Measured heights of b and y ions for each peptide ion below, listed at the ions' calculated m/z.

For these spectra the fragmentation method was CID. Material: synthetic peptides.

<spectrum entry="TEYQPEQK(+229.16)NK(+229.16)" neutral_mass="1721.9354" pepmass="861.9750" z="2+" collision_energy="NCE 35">
<MZ>376.276 394.161 490.319 522.219 552.843 601.369 619.272 665.398 746.930 748.315 811.451 847.577 876.373 975.635 1104.678 1201.730 1233.631 1329.789 1347.674</MZ>
<RelativeIntensity>0.07 0.02 0.06 0.03 0.02 1.00 0.01 0.13 0.69 0.06 0.03 0.14 0.01 0.07 0.03 0.63 0.07 0.02 0.04</RelativeIntensity>
<assignment>"y1" "b3" "y2" "b4" "y5^2" "y6^2" "b5" "y7^2" "y8^2" "b6" "y9^2" "y3" "b7" "y4" "y5" "y6" "b8" "y7" "b9"</assignment>
</spectrum>

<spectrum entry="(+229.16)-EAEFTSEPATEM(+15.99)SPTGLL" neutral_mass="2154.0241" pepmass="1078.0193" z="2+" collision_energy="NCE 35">
<MZ>359.213 430.250 500.308 559.292 587.340 706.361 734.375 807.409 863.418 894.441 964.466 1023.483 1035.503 1120.536 1132.555 1191.573 1261.598 1292.621 1348.630 1421.663 1449.678 1568.699 1596.746 1655.731 1796.826 1853.831</MZ>
<RelativeIntensity>0.01 0.01 0.05 0.04 0.05 0.08 0.09 0.09 0.08 0.12 0.17 1.00 0.10 0.04 0.65 0.13 0.07 0.09 0.05 0.06 0.03 0.05 0.02 0.04 0.01 0.01</RelativeIntensity>
<assignment>"b1" "b2" "y5" "b3" "y6" "b4" "y7" "b5" "y8" "b6" "y9" "b7" "y10" "b8" "y11" "b9" "y12" "b10" "y13" "b11" "y14" "b12" "y15" "b13" "y17" "b15"</assignment>
</spectrum>

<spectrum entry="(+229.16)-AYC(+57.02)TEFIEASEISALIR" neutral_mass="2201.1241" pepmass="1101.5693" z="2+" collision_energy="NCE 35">
<MZ>401.287 444.761 464.271 472.324 544.801 559.356 601.343 624.301 672.440 674.877 725.349 789.922 801.483 854.392 888.515 959.552 1001.460 1088.595 1114.544 1201.679 1243.587 1314.624 1348.747 1401.656 1477.790 1530.698 1578.837 1643.782 1730.814 1738.868 1801.852 1901.931 1914.936</MZ>
<RelativeIntensity>0.06 0.02 0.26 0.13 0.03 0.16 0.17 0.18 0.42 0.02 0.22 0.03 0.13 0.93 0.37 1.00 0.95 0.45 0.37 0.49 0.82 0.30 0.70 0.18 0.27 0.25 0.32 0.19 0.11 0.37 0.03 0.36 0.09</RelativeIntensity>
<assignment>"y3" "y8^2" "b2" "y4" "y10^2" "y5" "y11^2" "b3" "y6" "y12^2" "b4" "y14^2" "y7" "b5" "y8" "y9" "b6" "y10" "b7" "y11" "b8" "b9" "y12" "b10" "y13" "b11" "y14" "b12" "b13" "y15" "b14" "y16" "b15"</assignment>
</spectrum>

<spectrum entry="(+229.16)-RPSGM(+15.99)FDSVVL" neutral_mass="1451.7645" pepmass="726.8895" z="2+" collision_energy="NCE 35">
<MZ>518.758 562.274 611.808 661.342 1222.609</MZ>
<RelativeIntensity>0.44 0.12 0.50 1.00 0.06</RelativeIntensity>
<assignment>"b7^2" "b8^2" "b9^2" "b10^2" "b9"</assignment>
</spectrum>

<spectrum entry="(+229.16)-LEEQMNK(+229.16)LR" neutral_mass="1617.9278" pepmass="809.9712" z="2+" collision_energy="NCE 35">
<MZ>288.203 343.254 472.297 509.805 574.326 601.339 638.848 645.461 666.373 722.915 729.398 759.504 860.439 890.544 974.481 1018.603 1147.646 1276.688 1331.739 1444.823</MZ>
<RelativeIntensity>0.04 0.18 0.61 0.12 0.36 0.55 0.21 0.21 0.38 0.64 0.20 0.54 0.27 0.12 0.20 1.00 0.91 0.75 0.11 0.91</RelativeIntensity>
<assignment>"y2" "b1" "b2" "y6^2" "y7^2" "b3" "y8^2" "y3" "b7^2" "b8^2" "b4" "y4" "b5" "y5" "b6" "y6" "y7" "y8" "b7" "b8"</assignment>
</spectrum>

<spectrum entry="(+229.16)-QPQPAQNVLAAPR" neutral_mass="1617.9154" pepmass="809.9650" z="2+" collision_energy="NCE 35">
<MZ>272.172 343.209 358.229 414.246 455.282 527.330 583.340 626.398 631.354 740.441 751.430 868.500 879.489 939.537 993.531 1036.590 1092.600 1164.648 1205.684 1261.701 1276.721 1347.758</MZ>
<RelativeIntensity>0.02 0.02 0.40 0.03 0.02 0.03 0.15 0.02 0.04 0.03 0.02 0.02 0.02 0.01 0.02 0.36 0.03 0.02 0.03 1.00 0.04 0.06</RelativeIntensity>
<assignment>"y2" "y3" "b1" "y4" "b2" "y5" "b3" "y6" "y12^2" "y7" "b5" "y8" "b6" "y9" "b7" "y10" "b8" "y11" "b9" "y12" "b10" "b11"</assignment>
</spectrum>

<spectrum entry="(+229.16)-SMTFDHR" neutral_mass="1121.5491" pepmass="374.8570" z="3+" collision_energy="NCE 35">
<MZ>156.593 175.119 214.106 287.640 312.178 317.202 338.164 403.684 427.205 448.243 474.726 549.290 574.273 675.321 696.359 811.386</MZ>
<RelativeIntensity>0.30 0.17 0.10 0.58 0.94 0.12 0.21 0.02 0.85 0.64 0.15 1.00 0.53 0.09 0.09 0.19</RelativeIntensity>
<assignment>"y2^2" "y1" "y3^2" "y4^2" "y2" "b1" "y5^2" "y6^2" "y3" "b2" "b6^2" "b3" "y4" "y5" "b4" "b5"</assignment>
</spectrum>

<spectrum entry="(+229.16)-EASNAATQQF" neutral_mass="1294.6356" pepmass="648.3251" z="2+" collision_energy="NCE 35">
<MZ>294.145 359.213 422.203 430.250 517.282 523.251 594.288 631.325 665.325 702.362 773.399 779.368 866.400 874.447 937.437 1002.505</MZ>
<RelativeIntensity>0.38 0.09 0.20 0.11 0.13 0.45 0.29 0.65 0.09 0.33 1.00 0.05 0.05 0.71 0.05 0.87</RelativeIntensity>
<assignment>"y2" "b1" "y3" "b2" "b3" "y4" "y5" "b4" "y6" "b5" "b6" "y7" "y8" "b7" "y9" "b8"</assignment>
</spectrum>

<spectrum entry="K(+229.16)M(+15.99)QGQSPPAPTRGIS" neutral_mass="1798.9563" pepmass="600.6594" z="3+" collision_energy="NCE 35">
<MZ>315.682 317.183 345.694 409.723 432.257 448.253 453.239 491.769 501.766 505.301 533.304 550.292 584.309 585.811 630.357 633.359 634.337 648.339 684.861 690.381 701.394 762.911 791.422 798.447 818.439 847.964 895.500 905.471 982.532</MZ>
<RelativeIntensity>0.03 0.03 0.05 0.08 0.01 1.00 0.39 0.23 0.12 0.08 0.04 0.12 0.11 0.39 0.21 0.03 0.01 0.03 0.03 0.04 0.01 0.05 0.20 0.12 0.13 0.05 0.36 0.33 0.08</RelativeIntensity>
<assignment>"y6^2" "b3^2" "b4^2" "b5^2" "y4" "y9^2" "b6^2" "y10^2" "b7^2" "b2" "y5" "b8^2" "y12^2" "b9^2" "y6" "b3" "b10^2" "y13^2" "b11^2" "b4" "y7" "b12^2" "b13^2" "y8" "b5" "b14^2" "y9" "b6" "y10"</assignment>
</spectrum>

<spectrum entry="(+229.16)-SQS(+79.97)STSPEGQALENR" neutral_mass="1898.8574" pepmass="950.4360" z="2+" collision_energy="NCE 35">
<MZ>289.162 317.202 394.206 418.204 445.261 507.254 531.289 550.770 601.294 602.326 612.259 644.810 699.291 728.309 730.384 787.406 792.339 800.339 887.371 916.448 984.424 1013.501 1100.533 1113.466 1170.488 1201.581 1288.613 1298.546 1369.583 1455.611 1482.667 1611.710 1725.753</MZ>
<RelativeIntensity>0.13 0.06 0.01 0.11 0.14 0.01 0.12 0.02 0.18 0.24 0.07 0.05 0.06 0.05 0.11 0.85 0.07 0.11 0.38 0.14 0.04 1.00 0.39 0.28 0.05 0.21 0.65 0.09 0.06 0.07 0.08 0.12 0.13</RelativeIntensity>
<assignment>"y2" "b1" "y7^2" "y3" "b2" "y9^2" "y4" "y10^2" "y11^2" "y5" "b3" "y12^2" "b4" "y13^2" "y6" "y7" "y14^2" "b5" "b6" "y8" "b7" "y9" "y10" "b8" "b9" "y11" "y12" "b10" "b11" "y13" "b12" "b13" "b14"</assignment>
</spectrum>

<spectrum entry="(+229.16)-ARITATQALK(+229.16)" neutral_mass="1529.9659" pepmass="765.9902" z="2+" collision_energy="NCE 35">
<MZ>301.207 376.276 457.308 486.295 489.360 521.814 537.840 560.397 570.393 578.356 615.890 671.440 688.456 742.477 789.503 843.525 860.540 961.588 971.584 1042.621 1074.672 1155.705</MZ>
<RelativeIntensity>0.08 1.00 0.26 0.05 0.28 0.10 0.05 0.33 0.23 0.10 0.05 0.26 0.82 0.15 0.23 0.08 0.23 0.38 0.21 0.28 0.41 0.74</RelativeIntensity>
<assignment>"b1" "y1" "b2" "b7^2" "y2" "b8^2" "y8^2" "y3" "b3" "b9^2" "y9^2" "b4" "y4" "b5" "y5" "b6" "y6" "y7" "b7" "b8" "y8" "b9"</assignment>
</spectrum>

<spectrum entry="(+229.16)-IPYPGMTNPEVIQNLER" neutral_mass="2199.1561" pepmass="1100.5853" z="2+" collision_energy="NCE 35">
<MZ>343.254 440.307 500.775 531.289 603.370 659.347 757.445 772.431 799.404 871.500 880.935 888.485 929.462 989.533 1000.542 1103.576 1211.638 1312.686 1329.671 1428.740 1443.726 1500.748 1541.823 1597.800 1669.882 1760.864 1857.916</MZ>
<RelativeIntensity>0.20 0.03 0.05 0.03 0.14 0.06 0.02 0.12 0.51 0.16 0.05 0.04 0.20 0.03 0.03 0.02 0.12 0.14 0.05 0.05 0.03 0.04 0.03 0.35 0.01 0.02 1.00</RelativeIntensity>
<assignment>"b1" "b2" "y8^2" "y4" "b3" "y5" "b5" "y6" "y14^2" "y7" "y15^2" "b6" "y16^2" "b7" "y8" "b8" "y10" "y11" "b10" "b11" "y12" "y13" "b12" "y14" "b13" "y15" "y16"</assignment>
</spectrum>